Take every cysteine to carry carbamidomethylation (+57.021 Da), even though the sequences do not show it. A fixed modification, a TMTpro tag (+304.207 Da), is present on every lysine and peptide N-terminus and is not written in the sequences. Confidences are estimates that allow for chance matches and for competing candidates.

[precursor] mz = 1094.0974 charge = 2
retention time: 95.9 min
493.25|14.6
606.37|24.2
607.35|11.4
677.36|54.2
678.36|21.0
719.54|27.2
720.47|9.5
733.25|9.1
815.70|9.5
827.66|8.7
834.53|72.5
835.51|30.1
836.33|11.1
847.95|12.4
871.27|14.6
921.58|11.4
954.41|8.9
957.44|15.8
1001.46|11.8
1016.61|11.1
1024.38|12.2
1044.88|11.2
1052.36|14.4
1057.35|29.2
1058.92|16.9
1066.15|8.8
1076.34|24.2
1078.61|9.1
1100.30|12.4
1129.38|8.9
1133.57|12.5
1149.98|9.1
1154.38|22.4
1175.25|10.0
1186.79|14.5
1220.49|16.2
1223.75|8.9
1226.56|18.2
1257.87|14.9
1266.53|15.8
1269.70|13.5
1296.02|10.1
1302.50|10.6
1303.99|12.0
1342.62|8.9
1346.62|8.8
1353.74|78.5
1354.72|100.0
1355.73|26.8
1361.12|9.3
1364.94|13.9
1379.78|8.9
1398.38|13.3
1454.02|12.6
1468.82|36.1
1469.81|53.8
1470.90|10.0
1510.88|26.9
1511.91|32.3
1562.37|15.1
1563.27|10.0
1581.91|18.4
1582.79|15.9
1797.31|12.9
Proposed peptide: STLIN(+0.98)SLFLTDLYPER, probability 0.75
Neutral mass: 2186.180 Da
What each peak is:
b2 493.25
b3 606.37
b3 isotope 607.35
y5 677.36
y5 isotope 678.36
b4 719.54
b4 isotope 720.47
b5 834.53
b5 isotope 835.51
y14++ 847.95
b6 921.58
b7-H2O 1016.61
y11 1353.74
y12 1468.82
b11 1510.88
y13 1581.91
y13 isotope 1582.79

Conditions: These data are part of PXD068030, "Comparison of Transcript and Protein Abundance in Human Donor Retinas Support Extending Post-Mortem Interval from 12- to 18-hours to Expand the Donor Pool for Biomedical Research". Species of origin: Homo sapiens. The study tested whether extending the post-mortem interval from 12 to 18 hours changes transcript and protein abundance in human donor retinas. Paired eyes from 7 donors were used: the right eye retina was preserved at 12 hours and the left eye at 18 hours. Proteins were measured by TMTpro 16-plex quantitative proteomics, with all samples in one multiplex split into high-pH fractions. Proteins were cut into peptides with trypsin. The measurements used Orbitrap Eclipse as the mass spectrometer and CID for fragmentation. Fragment m/z values are accurate only to about 0.5.